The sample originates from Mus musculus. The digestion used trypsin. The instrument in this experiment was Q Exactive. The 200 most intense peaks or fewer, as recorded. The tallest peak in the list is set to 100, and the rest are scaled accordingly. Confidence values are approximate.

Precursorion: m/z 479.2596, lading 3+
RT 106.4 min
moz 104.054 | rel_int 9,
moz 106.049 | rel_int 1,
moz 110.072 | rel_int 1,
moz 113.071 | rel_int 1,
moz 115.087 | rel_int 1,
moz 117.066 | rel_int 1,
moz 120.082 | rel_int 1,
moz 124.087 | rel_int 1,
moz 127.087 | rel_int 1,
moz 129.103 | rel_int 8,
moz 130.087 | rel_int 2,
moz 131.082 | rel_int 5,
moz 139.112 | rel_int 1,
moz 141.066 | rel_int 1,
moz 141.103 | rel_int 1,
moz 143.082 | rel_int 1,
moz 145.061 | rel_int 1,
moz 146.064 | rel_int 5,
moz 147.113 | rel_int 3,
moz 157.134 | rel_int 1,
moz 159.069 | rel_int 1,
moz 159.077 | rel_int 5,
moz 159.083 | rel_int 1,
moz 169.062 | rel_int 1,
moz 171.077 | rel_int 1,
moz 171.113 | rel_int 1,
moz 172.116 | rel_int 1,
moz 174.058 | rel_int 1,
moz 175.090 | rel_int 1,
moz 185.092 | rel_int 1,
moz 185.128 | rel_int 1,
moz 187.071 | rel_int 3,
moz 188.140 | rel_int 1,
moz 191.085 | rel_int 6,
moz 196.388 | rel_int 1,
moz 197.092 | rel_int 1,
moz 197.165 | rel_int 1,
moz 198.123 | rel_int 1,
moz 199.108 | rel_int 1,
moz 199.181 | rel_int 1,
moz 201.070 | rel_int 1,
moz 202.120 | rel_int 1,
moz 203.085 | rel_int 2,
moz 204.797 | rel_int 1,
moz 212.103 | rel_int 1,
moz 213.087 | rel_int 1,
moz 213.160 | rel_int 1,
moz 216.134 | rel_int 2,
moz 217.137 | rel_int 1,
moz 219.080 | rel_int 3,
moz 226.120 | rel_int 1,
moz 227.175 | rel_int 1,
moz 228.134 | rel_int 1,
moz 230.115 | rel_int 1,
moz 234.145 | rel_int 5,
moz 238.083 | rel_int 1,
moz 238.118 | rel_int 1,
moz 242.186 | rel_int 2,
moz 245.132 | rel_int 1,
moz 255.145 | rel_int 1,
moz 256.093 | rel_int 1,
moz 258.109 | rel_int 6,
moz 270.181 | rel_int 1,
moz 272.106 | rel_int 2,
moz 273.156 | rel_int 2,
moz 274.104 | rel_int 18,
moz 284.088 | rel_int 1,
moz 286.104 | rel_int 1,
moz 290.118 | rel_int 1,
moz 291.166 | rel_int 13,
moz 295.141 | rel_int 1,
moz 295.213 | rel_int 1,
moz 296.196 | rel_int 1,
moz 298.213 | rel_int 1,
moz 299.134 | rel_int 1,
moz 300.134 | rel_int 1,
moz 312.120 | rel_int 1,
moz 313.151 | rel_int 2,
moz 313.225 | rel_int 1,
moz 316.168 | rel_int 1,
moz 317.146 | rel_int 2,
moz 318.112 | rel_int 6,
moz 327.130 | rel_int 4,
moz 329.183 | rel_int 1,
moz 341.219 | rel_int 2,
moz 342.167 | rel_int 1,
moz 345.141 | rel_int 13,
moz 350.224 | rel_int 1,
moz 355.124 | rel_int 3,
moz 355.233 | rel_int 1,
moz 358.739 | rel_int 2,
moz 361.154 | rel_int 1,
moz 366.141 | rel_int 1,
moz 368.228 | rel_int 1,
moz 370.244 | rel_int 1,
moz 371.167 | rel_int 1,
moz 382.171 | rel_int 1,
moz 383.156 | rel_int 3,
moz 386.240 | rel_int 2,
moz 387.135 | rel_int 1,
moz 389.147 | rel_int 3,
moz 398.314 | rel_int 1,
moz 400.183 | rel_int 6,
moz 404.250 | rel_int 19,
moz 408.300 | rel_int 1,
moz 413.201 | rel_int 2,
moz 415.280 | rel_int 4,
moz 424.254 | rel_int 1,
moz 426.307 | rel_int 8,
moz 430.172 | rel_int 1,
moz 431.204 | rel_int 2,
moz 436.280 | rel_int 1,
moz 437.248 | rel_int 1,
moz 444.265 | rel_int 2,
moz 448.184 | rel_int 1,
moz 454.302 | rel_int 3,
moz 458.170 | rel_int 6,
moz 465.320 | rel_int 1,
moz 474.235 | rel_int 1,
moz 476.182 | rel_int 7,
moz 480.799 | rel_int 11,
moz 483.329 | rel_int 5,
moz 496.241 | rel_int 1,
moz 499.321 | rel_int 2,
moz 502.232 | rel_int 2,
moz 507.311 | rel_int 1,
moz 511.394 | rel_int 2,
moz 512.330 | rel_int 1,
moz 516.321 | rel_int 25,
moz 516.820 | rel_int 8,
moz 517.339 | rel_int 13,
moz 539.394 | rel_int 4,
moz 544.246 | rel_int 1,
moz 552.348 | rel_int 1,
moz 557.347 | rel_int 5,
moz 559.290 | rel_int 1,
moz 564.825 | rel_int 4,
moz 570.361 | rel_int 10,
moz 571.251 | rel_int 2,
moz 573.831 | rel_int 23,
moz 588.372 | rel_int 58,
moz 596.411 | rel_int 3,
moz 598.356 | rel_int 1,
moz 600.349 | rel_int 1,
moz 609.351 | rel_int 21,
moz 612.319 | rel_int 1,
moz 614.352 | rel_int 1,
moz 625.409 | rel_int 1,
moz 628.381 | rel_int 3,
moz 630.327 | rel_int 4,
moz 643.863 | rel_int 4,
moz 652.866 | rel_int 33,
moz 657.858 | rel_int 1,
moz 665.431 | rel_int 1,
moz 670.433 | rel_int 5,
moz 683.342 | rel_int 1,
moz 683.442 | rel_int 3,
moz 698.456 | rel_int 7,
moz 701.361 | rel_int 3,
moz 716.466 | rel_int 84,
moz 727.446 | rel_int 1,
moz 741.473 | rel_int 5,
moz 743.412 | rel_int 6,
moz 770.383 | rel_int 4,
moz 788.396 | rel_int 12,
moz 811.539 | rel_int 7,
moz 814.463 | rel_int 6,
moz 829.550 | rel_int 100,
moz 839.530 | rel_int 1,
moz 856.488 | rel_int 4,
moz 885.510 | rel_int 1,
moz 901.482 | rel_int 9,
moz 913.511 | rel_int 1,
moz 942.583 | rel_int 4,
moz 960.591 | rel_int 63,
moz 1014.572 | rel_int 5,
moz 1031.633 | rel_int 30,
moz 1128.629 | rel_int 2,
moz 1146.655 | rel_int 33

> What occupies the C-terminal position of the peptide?
Lysine, K.

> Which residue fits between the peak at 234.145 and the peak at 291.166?
Measured gap 57.021 versus residue mass 57.021: a match to glycine (G).

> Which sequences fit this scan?
1. MSADAMLKALLGSK - confident, 99%

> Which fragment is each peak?
147.11	y1 +K
234.15	y2 +S
291.17	y3 +G
404.25	y4 +L
517.34	y5 +L
588.37	y6 +A
716.47	y7 +K
358.74	y7++
829.55	y8 +L
415.28	y8++
960.59	y9 +M
1031.63	y10 +A
516.32	y10++
1146.66	y11 +D
573.83	y11++
609.35	y12++ +A
652.87	y13++ +S
219.08	b2 +MS
290.12	b3 +A
476.18	b5 +DA
129.10	y1-H2O
130.09	y1-NH3
216.13	y2-H2O
273.16	y3-H2O
386.24	y4-H2O
499.32	y5-H2O
570.36	y6-H2O
698.46	y7-H2O
350.22	y7-NH3++
811.54	y8-H2O
942.58	y9-H2O
507.31	y10-H2O++
564.83	y11-H2O++
600.35	y12-H2O++
643.86	y13-H2O++
201.07	b2-H2O
272.11	b3-H2O
387.14	b4-H2O
458.17	b5-H2O
191.09	a2
448.18	a5
117.07	internal GS-CO
131.08	internal SA-CO
141.07	internal SA-H2O
145.06	internal GS
157.13	internal AL-CO
159.08	internal SA
171.11	internal LG
175.09	internal AM-CO
185.13	internal AL
187.07	internal AD
199.18	internal LL-CO
203.09	internal AM
217.14	internal ML-CO
227.18	internal LL
242.19	internal LK
245.13	internal ML
256.09	internal SAD-H2O
258.11	internal ADA
274.10	internal SAD
298.21	internal ALL
313.23	internal LKA
316.17	internal AML
318.11	internal DAM
345.14	internal SADA
355.23	internal ALLG
389.15	internal ADAM
426.31	internal LKAL
444.27	internal AMLK
104.05	imm. M
516.82	y10++ iso1